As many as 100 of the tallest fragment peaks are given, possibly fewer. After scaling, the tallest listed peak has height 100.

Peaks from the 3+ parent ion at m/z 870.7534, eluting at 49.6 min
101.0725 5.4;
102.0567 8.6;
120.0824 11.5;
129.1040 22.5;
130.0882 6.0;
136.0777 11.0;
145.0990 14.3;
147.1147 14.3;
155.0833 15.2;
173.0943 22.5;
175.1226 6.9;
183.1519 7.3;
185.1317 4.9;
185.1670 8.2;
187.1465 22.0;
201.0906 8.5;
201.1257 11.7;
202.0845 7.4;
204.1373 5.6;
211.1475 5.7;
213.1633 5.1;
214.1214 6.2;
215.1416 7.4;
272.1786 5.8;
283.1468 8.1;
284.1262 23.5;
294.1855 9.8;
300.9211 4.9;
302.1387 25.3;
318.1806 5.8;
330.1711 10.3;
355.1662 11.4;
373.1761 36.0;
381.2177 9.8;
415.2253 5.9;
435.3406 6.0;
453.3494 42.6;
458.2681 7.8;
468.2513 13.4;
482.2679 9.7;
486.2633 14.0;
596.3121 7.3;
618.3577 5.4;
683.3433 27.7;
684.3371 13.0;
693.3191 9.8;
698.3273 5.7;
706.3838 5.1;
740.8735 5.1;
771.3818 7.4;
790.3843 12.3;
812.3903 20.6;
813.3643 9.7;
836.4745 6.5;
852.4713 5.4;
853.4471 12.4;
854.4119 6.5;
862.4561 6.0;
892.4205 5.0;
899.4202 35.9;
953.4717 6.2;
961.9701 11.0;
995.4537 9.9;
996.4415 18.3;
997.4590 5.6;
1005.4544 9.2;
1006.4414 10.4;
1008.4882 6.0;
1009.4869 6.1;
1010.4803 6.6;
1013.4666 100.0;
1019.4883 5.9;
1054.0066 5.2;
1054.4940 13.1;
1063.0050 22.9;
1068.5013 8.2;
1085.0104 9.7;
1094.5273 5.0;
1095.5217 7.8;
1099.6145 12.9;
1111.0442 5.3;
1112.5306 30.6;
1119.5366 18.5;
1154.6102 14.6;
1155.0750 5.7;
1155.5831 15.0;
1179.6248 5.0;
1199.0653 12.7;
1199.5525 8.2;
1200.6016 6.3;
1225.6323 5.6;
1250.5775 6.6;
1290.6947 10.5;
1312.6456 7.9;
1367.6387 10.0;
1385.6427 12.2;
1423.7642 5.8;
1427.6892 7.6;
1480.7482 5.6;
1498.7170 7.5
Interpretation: ATEALSDGFKYDSLVNSESNTSFK (very high, 99%)
Modified residues: none
Error: +9.6 ppm
From protein: Alanine--tRNA ligase (alaS, A0ABP2B520)
Protein positions: 261-284
Taxon: Leuconostoc gasicomitatum
Identified fragments: {"102.06": "immonium E", "120.08": "immonium F", "129.10": "y1-H2O+", "130.09": "y1-NH3+", "136.08": "immonium Y", "145.10": "a2+", "147.11": "y1+", "155.08": "b2-H2O+", "173.09": "b2+", "185.13": "int(AL)", "185.17": "int(LV-CO)", "201.09": "int(EA)", "201.13": "int(LS)", "202.08": "int(NS)", "213.16": "int(LV)", "214.12": "int(VN)", "284.13": "b3-H2O+", "294.19": "y2+", "302.14": "b3+", "355.17": "b4-H2O+", "373.18": "b4+", "381.22": "y3+", "415.23": "int(TEAL)", "458.27": "a5+", "468.25": "b5-H2O+", "482.27": "y4+", "486.26": "b5+", "596.31": "y5+", "683.34": "y6+", "693.32": "b13++", "812.39": "y7+", "892.42": "b9+", "899.42": "y8+", "961.97": "y17++", "995.45": "y9-H2O+", "996.44": "y9-NH3+", "1010.48": "y18-H2O++", "1013.47": "y9+", "1019.49": "y18++", "1054.01": "y19-H2O++", "1054.49": "y19-NH3++", "1063.01": "y19++", "1094.53": "y10-H2O+", "1095.52": "y10-NH3+", "1111.04": "y20-NH3++", "1112.53": "y10+", "1119.54": "y20++", "1155.08": "y21++", "1155.58": "y21++ isotope", "1225.63": "y11+", "1312.65": "y12+", "1367.64": "b13-H2O+", "1385.64": "b13+", "1427.69": "y13+", "1498.72": "b14+"}

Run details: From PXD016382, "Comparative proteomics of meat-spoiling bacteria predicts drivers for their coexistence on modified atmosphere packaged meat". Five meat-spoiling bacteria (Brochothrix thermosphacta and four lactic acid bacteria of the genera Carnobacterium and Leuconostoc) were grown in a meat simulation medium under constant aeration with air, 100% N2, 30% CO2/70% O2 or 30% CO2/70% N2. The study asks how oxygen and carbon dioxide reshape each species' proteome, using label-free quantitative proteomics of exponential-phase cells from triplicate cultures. Conditions of this sample: material: bacterial cells; medium: meat simulation medium; time: exponential growth phase. The protease here was trypsin. Fragmentation by HCD; spectra measured on Q Exactive HF-X.